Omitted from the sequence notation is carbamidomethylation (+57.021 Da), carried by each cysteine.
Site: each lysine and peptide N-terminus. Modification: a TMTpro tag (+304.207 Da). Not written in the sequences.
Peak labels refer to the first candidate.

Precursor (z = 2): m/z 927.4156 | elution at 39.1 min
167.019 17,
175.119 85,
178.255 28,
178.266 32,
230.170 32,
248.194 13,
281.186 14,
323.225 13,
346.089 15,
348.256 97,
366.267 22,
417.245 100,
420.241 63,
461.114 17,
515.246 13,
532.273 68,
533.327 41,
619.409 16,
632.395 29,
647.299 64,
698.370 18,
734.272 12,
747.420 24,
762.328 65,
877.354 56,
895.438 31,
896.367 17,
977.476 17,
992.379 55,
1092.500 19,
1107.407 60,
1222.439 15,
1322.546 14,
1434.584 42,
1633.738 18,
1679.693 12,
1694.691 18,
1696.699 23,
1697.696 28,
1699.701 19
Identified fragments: {"y1": 175.119, "int(DDD)": 346.089, "y3": 417.245, "b1": 420.241, "int(DDDD)": 461.114, "y4-NH3": 515.246, "y4": 532.273, "b2": 533.327, "b3": 632.395, "y5": 647.299, "b4": 747.420, "y6": 762.328, "y7": 877.354, "b6": 977.476, "y8": 992.379, "b7": 1092.500, "y9": 1107.407, "y10": 1222.439, "b9": 1322.546, "y12": 1434.584, "b12": 1679.693}
ID: DIVDDDDDDDLER
Chance of being right: 99%
PTMs: only the fixed ones; Formula: C68[13C]7H117N17[15N]2O35; Monoisotopic mass: 1852.8135 Da; Backbone bonds with an ion: 11 of 12; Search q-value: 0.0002; Species: Mus musculus; Observed mass: 1852.817 Da; Order taken from the database: L11-E12

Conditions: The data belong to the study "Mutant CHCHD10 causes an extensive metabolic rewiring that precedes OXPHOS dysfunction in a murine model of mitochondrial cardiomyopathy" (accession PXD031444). The analysed material came from Mus musculus. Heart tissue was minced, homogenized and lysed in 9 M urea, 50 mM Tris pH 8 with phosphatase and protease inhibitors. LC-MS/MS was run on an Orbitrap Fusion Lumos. Protease used: trypsin. Fragmentation by HCD; spectra measured on Orbitrap Fusion Lumos.